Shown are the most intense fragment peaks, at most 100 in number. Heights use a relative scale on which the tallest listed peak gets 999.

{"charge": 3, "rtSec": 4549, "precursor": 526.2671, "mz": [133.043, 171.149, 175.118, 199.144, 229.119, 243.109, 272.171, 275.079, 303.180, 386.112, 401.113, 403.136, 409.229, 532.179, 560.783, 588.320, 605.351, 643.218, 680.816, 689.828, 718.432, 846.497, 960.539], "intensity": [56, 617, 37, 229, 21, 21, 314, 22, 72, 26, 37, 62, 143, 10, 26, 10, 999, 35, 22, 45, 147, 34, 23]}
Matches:
* VVEEC(+57.02)NQLPVHPR, 0.50
* VVEEC(+57.02)NQIPVHPR, 0.50
Measured neutral mass: 1575.779 Da
Fragment ions (best match):
175.12	y1
272.17	y2
409.23	y3
605.35	y5
303.18	y5++
718.43	y6
846.50	y7
960.54	y8
560.78	y9++
689.83	y11++
199.14	b2
588.32	y5-NH3
171.15	a2
229.12	internal-VE
243.11	internal-NQ
275.08	internal-C(+57.02)N
403.14	internal-C(+57.02)NQ
532.18	internal-EC(+57.02)NQ
133.04	Imm-C(cam)

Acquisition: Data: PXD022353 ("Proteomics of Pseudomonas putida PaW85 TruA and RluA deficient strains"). Biological source: Pseudomonas putida KT2440. Sample conditions: strain: PaW85 (KT2440 isogenic); material: whole cells; genotype: truA deletion; medium: M9 glucose + casamino acids; time: mid-log phase. Protein cleavage by trypsin. MS/MS acquired on LTQ Orbitrap XL.